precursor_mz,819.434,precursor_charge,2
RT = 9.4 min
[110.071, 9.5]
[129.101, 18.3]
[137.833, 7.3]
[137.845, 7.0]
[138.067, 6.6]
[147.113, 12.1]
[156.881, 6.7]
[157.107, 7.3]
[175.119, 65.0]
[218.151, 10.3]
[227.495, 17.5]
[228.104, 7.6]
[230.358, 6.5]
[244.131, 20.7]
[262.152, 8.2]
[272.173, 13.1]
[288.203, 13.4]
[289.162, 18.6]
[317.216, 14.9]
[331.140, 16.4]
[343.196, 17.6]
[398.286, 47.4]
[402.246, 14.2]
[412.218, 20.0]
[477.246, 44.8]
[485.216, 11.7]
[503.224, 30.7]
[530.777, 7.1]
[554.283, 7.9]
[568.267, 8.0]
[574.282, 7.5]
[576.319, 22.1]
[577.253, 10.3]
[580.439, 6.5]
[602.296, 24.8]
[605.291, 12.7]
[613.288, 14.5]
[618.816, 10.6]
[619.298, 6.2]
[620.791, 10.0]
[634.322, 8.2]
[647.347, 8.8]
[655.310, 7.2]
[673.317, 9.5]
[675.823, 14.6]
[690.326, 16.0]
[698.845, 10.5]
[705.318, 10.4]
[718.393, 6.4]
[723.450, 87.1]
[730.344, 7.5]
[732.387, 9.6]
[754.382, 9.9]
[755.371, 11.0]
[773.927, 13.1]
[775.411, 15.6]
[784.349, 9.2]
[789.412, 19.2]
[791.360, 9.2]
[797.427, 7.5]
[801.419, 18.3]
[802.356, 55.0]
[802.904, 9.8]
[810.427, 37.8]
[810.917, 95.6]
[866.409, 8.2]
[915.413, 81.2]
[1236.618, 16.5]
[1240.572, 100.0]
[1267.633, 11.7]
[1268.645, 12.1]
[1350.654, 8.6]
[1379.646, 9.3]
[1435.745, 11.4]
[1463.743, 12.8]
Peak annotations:
y1 +R: 175.119
y2 +L: 288.203
y3 +N: 402.246
y6 +SHQ(deam): 755.371
y7 +C(cam): 915.413
y10 +PID: 1240.572
y10^2: 620.791
y11^2 +R: 698.845
b3 +IKR: 398.286
b6 +PID: 723.450
b9^2 +C(cam)SH: 554.283
b10 +Q(deam): 1236.618
b10^2: 618.816
b11 +N: 1350.654
b11^2: 675.823
b12 +L: 1463.743
b12^2: 732.387
y1-18: 157.107
y11-17: 1379.646
y11-17^2: 690.326
y12-17^2: 754.382
b8-17^2: 477.246
a12: 1435.745
prec-18^2: 810.427
prec-17^2: 810.917
H immonium: 110.071
Match: IKRPIDC(cam)SHQ(deam)NLR
How sure: very high
PTMs: carbamidomethylation on C7 and deamidation on Q10; Theoretical neutral mass: 1636.8468 Da; Cleavages seen: 8 of 12; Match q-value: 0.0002; Taxon: Bos taurus; Residues the ladder does not order: I1-K2, P4-D6, S8-H9

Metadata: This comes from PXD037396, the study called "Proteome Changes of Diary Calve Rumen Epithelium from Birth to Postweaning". The sample analysed here came from Bos taurus. The sample: strain: Holstein; material: rumen epithelium. The peptides result from digestion with trypsin. Mass spectrometer Q Exactive HF, fragmentation HCD.